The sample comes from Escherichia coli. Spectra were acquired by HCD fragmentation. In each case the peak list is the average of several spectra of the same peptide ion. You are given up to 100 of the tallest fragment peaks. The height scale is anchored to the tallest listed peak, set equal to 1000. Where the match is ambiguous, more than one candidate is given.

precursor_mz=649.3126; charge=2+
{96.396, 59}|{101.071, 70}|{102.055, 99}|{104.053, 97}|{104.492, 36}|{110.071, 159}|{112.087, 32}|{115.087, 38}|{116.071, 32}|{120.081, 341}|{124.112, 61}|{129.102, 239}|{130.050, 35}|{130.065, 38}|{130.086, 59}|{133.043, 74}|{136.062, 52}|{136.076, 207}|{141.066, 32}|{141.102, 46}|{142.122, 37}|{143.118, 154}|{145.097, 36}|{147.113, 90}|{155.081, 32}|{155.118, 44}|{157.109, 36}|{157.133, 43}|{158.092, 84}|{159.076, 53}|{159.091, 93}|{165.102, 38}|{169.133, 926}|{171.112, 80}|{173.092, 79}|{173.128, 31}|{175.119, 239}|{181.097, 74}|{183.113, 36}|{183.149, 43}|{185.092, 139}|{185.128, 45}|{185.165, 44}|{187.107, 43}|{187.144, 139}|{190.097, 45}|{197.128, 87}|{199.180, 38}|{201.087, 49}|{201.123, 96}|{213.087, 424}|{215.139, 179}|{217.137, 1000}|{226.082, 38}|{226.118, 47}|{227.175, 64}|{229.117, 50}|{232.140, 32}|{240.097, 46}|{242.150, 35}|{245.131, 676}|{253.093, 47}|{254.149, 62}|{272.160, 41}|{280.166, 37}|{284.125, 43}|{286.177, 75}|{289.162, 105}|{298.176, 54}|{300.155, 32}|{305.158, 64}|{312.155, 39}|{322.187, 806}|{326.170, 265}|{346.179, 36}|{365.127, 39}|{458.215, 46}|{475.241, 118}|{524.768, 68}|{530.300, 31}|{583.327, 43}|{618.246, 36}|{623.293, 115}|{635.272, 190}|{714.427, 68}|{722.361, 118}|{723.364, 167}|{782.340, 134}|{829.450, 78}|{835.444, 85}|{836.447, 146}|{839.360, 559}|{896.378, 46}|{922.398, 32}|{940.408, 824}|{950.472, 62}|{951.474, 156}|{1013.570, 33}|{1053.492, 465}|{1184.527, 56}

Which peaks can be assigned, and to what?
immonium M = 104.053; immonium R-NH3 = 112.087; immonium F = 120.081; immonium C(cam) = 133.043; internal TG-H2O = 141.066; y1-H2O = 157.109; y1-NH3 = 158.092; internal TG = 159.076; immonium W = 159.091; y1 = 175.119; internal IT-CO = 187.144; internal IT-H2O = 197.128; internal IT = 215.139; a2 = 217.137; y2 = 232.140; b2 = 245.131; internal ITG-H2O = 254.149; internal ITG = 272.160; y3 = 289.162; internal MIT = 346.179; internal GFC[+57.0215] = 365.127; y4-NH3 = 458.215; y4 = 475.241; y5-NH3 = 618.246; y5 = 635.272; y6 = 782.340; y7 = 839.360; y8-H2O = 922.398; y8 = 940.408; y9 = 1053.492; y10 = 1184.527

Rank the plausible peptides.
LMITGFC[+57.0215]WGGR, probability 99%